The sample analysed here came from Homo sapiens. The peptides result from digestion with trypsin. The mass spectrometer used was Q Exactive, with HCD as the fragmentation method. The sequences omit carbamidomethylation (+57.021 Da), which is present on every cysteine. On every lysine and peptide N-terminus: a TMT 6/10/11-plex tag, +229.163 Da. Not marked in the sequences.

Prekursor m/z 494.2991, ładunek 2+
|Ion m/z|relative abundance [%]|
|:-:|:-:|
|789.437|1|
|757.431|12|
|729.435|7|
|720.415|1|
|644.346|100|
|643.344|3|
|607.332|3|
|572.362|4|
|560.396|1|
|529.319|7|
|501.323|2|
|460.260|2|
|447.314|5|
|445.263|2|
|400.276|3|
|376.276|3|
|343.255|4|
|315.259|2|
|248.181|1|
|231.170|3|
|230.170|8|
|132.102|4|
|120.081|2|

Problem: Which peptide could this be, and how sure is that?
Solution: LGEDIVI [very high]

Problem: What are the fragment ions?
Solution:
644.346: b4
757.431: b5
230.170: cleaved tag
729.435: a5
529.319: b3
343.255: b1
132.102: y1
231.170: y2
400.276: b2
315.259: a1
501.323: a3

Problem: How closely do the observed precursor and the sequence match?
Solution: Computed m/z 494.2998, giving -1.5 ppm error.